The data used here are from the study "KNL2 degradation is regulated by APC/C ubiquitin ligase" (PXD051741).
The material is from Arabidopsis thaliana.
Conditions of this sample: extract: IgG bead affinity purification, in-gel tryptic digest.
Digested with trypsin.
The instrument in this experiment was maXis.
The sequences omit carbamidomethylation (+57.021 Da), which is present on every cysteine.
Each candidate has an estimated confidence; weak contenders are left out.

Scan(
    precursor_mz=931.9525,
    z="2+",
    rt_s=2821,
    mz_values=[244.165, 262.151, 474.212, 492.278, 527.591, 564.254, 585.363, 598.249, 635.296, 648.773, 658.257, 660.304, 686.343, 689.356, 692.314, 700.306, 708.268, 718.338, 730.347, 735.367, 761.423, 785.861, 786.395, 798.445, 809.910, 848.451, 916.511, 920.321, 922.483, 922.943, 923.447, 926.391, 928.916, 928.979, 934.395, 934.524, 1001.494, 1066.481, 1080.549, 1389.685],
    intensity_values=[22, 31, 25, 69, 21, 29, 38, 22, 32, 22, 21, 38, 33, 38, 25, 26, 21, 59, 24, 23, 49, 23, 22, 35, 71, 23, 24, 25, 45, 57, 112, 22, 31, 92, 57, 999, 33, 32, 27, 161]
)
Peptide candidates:
* EDTKPIIMQSADDIMR | toss-up, 60%
Matched peaks: b4 at 474.212, y12-H2O^2 at 686.343, y14^2 at 809.910, p-H2O^2 at 922.943, p-NH3^2 at 923.447, y9 at 1066.481, y12 at 1389.685